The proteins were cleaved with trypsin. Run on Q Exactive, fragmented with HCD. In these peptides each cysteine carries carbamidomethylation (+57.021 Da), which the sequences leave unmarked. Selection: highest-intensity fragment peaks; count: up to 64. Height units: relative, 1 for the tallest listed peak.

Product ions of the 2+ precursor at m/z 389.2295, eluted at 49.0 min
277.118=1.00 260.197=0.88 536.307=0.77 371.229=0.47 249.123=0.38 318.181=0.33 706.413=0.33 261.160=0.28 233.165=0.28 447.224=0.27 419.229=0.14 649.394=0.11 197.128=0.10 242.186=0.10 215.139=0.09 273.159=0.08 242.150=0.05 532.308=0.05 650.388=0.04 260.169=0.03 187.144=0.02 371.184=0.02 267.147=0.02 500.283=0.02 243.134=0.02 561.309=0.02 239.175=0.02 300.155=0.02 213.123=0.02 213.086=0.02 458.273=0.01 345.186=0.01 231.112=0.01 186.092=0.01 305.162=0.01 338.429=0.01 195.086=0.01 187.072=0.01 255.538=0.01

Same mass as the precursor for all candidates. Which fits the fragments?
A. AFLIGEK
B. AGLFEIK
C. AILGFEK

B, peptide AGLFEIK.

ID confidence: 0.95
Peak identities: 215.139 is EI-CO internal, 233.165 is LF-CO internal, 242.150 is b3, 242.186 is y2-H2O, 243.134 is EI internal, 249.123 is FE-CO internal, 260.197 is y2, 261.160 is LF internal, 277.118 is FE internal, 318.181 is GLF internal, 371.229 is y3-H2O, 447.224 is GLFE internal, 536.307 is y4, 649.394 is y5, 706.413 is y6